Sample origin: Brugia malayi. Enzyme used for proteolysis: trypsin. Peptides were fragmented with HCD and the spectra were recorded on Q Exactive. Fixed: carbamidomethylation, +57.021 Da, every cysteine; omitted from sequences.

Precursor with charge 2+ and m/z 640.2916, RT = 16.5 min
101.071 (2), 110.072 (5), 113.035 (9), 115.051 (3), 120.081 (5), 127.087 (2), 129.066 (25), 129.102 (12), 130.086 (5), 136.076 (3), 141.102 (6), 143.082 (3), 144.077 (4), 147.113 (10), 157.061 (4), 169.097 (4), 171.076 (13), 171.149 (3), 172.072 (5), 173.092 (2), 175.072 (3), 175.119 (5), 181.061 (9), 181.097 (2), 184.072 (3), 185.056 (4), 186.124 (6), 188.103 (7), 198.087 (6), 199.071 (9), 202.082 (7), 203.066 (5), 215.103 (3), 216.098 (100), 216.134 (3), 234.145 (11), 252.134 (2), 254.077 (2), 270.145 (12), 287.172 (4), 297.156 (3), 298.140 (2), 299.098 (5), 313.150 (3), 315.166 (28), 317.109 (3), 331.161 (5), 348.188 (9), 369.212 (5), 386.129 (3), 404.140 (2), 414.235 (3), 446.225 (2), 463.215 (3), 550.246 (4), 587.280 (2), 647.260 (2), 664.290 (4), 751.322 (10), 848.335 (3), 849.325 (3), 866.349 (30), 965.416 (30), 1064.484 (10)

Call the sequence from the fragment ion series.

Converting the precursor at m/z 640.2916 (2+) to neutral mass gives 1278.569 Da.

From the C-terminus, the y series, with water plus one proton (19.018) as its origin:
y1 147.113: +128.095 = K
y2 234.145: +87.032 = S
y3 348.188: +114.043 = N
y4 463.215: +115.027 = D
y5 550.246: +87.031 = S
y6 664.290: +114.044 = N
y7 751.322: +87.032 = S
y8 866.349: +115.027 = D
y9 965.416: +99.067 = V
y10 1064.484: +99.068 = V
Step from the last y ion to MH+: 215.09 = a mass that would fit N + T, or Q + S

b ions in order from the N-terminus, measured from a proton (1.007):
b2 216.098: +215.091 = a mass that would fit N + T, or Q + S
b3 315.166: +99.068 = V
b4 414.235: +99.069 = V

Reading, N- to C-terminus: {215.091}VVDSNSDNSK (unresolved stretches are given as masses).

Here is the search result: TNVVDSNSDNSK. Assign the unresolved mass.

The gap of 215.091 is TN, calculated 215.091.
Its calculated mass is 1278.569 Da, and the precursor gives 1278.569.

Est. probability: 99%
Interpreted peaks: 216.098 -> b2; 965.416 -> y9; 866.349 -> y8; 315.166 -> b3; 129.102 -> y1-H2O; 234.145 -> y2; 751.322 -> y7; 147.113 -> y1; 1064.484 -> y10; 348.188 -> y3; 199.071 -> b2-NH3; 188.103 -> a2; 202.082 -> int SN; 198.087 -> b2-H2O; 331.161 -> y3-NH3; 203.066 -> int DS; 299.098 -> int DSN-H2O; 130.086 -> y1-NH3; 185.056 -> int DS-H2O; 287.172 -> a3; 664.290 -> y6; 550.246 -> y5; 216.134 -> y2-H2O; 317.109 -> int DSN; 463.215 -> y4; 849.325 -> y8-NH3; 414.235 -> b4; 184.072 -> int SN-H2O; 297.156 -> b3-H2O; 175.072 -> int DS-CO; 848.335 -> y8-H2O; 215.103 -> int VD; 298.140 -> b3-NH3; 647.260 -> y6-NH3; 404.140 -> int DSNS